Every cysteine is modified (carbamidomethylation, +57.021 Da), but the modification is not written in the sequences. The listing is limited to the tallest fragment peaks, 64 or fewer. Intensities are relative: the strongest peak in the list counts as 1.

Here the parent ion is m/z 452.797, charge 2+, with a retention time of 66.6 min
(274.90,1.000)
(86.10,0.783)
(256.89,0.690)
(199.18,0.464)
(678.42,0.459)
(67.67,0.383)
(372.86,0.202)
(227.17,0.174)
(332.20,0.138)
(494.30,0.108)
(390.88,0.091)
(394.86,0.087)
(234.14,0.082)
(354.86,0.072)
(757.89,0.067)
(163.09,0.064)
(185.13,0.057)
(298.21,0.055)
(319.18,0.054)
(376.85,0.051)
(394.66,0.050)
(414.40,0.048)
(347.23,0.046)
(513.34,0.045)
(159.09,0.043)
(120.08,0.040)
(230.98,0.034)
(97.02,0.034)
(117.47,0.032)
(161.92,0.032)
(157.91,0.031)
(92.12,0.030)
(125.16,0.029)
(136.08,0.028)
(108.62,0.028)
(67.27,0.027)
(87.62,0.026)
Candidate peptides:
1) LLAIFLSK, probability 95%
Modified residues: none; Elemental formula: C45H77N9O10; Bonds covered: 5 of 7; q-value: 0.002
Fragment assignments: y2 (234.14); y3 (347.23); y4 (494.30); y6 (678.42); b2 (227.17); b3 (298.21); a2 (199.18); int. AIF (332.20); imm. L/I (86.10); imm. F (120.08)

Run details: Species sampled: Paramecium tetraurelia. The peptides result from digestion with trypsin. Acquisition was done on timsTOF Pro 2.